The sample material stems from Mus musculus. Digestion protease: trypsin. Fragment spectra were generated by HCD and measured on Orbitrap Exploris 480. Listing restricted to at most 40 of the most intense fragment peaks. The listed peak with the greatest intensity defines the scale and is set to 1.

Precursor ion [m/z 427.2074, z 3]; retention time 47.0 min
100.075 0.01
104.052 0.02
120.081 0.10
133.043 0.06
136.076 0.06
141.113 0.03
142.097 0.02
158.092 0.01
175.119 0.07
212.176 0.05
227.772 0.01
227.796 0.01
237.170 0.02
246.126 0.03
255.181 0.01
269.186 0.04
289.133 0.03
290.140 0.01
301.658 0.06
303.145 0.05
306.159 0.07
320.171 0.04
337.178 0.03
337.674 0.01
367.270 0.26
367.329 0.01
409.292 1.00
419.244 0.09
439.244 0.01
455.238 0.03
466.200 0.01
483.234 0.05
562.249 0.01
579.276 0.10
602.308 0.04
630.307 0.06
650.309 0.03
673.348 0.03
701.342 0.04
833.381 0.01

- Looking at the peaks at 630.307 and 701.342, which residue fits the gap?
  The separation is 71.035, consistent with alanine (A) at residue mass 71.037.

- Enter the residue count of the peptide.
  Residues: 9.

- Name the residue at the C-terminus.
  Arginine (R)

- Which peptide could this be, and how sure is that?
  1. YRYFAC[Carbamidomethyl]LMR - confident, 99%

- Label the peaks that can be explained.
  imm M = 104.05, imm F = 120.08, imm C(cam) = 133.04, imm Y = 136.08, y1-NH3+ = 158.09, y1+ = 175.12, y2-NH3+ = 289.13, y4++ = 290.14, b2-NH3+ = 303.15, y2+ = 306.16, b2+ = 320.17, y3+ = 419.24, a3+ = 455.24, b3+ = 483.23, y4-NH3+ = 562.25, y4+ = 579.28, a4+ = 602.31, b4+ = 630.31, y5+ = 650.31, a5+ = 673.35, b5+ = 701.34

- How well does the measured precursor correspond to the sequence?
  The theoretical value, m/z 427.2073, yields a relative error of +0.2 ppm.

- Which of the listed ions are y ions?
  y1, y2, y3, y4 and y5.